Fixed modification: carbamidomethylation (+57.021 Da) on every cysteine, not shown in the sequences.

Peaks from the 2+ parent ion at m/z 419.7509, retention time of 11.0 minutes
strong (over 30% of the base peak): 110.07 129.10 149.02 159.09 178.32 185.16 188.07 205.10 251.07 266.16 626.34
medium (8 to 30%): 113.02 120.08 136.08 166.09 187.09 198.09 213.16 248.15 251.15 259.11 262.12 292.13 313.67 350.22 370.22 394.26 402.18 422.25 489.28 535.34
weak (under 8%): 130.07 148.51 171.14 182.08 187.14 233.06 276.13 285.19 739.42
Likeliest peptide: VLHKGVW
ID confidence: 0.99
Mass error: +1.4 ppm
Intensity explained: 43%
Peptide ends: one end was not made by the enzyme
Assignments:
110.07: H immonium
159.09: W immonium
185.16: a2
187.09: y1-H2O
205.10: y1
213.16: b2
285.19: int. KGV
313.67: y5++
350.22: b3
370.22: y6++
422.25: int. HKGV
489.28: y4
535.34: b5
626.34: y5
739.42: y6

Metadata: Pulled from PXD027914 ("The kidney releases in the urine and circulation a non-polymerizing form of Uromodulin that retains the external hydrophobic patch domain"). The material is from Homo sapiens. Conditions of this sample: method: Orbitrap Fusion Lumos, chymotrypsin digest, EThcD. Digestion was done with chymotrypsin. MS/MS fragmentation: HCD.